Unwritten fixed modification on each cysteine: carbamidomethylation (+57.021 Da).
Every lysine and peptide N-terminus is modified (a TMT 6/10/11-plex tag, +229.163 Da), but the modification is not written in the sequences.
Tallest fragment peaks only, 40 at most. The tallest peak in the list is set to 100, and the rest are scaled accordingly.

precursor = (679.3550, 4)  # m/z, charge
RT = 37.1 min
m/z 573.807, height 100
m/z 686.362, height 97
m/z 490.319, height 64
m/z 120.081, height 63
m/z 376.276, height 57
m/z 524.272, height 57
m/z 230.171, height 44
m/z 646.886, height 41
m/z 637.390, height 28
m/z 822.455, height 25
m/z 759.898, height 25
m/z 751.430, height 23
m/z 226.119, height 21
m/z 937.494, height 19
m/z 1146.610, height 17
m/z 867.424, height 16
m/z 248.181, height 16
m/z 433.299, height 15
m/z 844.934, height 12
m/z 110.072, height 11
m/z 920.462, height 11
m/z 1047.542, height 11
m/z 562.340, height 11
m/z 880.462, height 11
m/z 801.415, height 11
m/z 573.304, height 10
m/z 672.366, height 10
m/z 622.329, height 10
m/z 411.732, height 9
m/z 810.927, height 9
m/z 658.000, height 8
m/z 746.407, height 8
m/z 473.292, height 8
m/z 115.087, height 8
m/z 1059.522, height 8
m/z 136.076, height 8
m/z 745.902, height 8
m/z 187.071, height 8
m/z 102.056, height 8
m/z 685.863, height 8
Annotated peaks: imm(E) at 102.06, imm(F) at 120.08, GE internal at 187.07, PQ internal at 226.12, whole tag at 230.17, y1 at 376.28, y2-NH3 at 473.29, y2 at 490.32, b5²⁺ at 524.27, b6²⁺ at 573.81, b7²⁺ at 622.33, y3 at 637.39, b8²⁺ at 686.36, y4 at 751.43, b9²⁺ at 759.90, b10-H2O²⁺ at 801.42, b11-H2O²⁺ at 844.93, y6-NH3 at 920.46, y6 at 937.49, b5 at 1047.54, b6 at 1146.61
Assignment: DKDDDVPQFTSAGENFNK, probability 99%
Error: +3.9 ppm; Share of listed intensity explained: 74%; Bonds covered: 10 of 17; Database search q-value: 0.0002; Neutral mass: 2713.391 Da; Order not fixed by the main ion series: D1-D5, T10-A12, G13-E14

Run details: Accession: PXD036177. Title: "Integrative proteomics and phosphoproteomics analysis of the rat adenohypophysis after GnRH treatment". Biological source: Rattus norvegicus. Protease for the digest: trypsin. Acquired on Q Exactive HF with HCD.